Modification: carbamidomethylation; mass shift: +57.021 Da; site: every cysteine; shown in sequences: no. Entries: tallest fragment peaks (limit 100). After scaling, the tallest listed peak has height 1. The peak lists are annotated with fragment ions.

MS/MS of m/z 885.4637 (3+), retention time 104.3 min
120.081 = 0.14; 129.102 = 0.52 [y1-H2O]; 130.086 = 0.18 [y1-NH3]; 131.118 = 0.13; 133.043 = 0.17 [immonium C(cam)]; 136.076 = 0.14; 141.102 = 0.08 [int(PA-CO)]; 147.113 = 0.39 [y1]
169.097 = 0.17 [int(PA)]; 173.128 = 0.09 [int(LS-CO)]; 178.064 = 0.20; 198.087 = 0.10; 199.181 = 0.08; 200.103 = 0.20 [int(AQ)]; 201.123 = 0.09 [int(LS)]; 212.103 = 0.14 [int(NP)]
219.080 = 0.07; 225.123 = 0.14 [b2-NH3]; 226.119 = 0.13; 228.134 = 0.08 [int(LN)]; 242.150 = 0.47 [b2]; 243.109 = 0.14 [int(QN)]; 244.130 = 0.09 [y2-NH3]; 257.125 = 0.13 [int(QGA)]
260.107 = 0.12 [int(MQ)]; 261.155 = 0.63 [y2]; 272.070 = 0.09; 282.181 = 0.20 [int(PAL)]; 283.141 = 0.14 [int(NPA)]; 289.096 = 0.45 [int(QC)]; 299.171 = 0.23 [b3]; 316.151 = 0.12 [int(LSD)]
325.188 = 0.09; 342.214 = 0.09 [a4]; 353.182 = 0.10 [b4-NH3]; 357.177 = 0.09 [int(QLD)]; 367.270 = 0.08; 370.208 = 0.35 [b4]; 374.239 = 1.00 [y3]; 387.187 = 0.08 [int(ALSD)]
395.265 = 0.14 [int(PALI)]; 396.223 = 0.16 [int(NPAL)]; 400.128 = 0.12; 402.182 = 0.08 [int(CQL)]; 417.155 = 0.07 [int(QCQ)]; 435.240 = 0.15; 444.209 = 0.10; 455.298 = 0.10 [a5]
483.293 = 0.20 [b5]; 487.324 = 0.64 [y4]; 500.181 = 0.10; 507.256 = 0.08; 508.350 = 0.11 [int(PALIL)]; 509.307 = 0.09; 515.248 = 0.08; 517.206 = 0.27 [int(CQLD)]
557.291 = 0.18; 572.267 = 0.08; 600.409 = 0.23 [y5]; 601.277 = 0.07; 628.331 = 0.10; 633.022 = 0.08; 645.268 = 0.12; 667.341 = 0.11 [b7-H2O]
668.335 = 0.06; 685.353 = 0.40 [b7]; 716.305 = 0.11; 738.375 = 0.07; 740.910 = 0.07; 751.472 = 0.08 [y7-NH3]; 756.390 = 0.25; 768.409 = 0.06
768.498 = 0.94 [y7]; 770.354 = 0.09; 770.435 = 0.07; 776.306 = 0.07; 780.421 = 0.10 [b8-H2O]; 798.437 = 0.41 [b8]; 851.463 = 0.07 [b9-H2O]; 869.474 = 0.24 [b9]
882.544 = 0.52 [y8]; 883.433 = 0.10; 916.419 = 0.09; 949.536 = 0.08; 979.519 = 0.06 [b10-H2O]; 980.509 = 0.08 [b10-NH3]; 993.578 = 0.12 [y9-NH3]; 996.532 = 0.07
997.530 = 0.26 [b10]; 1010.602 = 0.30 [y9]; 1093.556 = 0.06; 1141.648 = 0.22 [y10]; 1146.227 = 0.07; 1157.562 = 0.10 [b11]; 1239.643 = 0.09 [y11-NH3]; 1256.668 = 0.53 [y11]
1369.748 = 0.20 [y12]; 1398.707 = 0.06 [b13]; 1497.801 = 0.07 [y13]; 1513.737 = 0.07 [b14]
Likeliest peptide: IQGALSDIAQCQLDMQNPALILNK
Est. probability: 99%
Elemental formula: C113H192N32O37S2 | Calculated monoisotopic mass: 2653.3568 Da | Precursor error: +4.7 ppm | Bond coverage: 20 of 23 | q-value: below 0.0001 | Source protein: Mediator of RNA polymerase II transcription subunit 21 (LOC113502762, A0A7E5WHK8) | Stretches of unproven order: I1-Q2, S6-D7, P18-A19

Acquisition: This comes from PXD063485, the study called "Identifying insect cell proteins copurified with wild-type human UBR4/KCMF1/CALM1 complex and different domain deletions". The sample analysed here came from Trichoplusia ni. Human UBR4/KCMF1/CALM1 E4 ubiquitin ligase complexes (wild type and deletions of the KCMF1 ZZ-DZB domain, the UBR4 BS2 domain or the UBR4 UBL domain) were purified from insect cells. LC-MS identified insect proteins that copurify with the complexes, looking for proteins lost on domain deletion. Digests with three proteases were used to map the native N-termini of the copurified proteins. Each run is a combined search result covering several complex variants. Sample conditions: strain: High Five cells; material: purified recombinant human UBR4/KCMF1/CALM1 complex with copurified insect proteins; extract: HisTrap affinity and size-exclusion purification. Protein cleavage by trypsin. Acquired on Orbitrap Exploris 480 with HCD.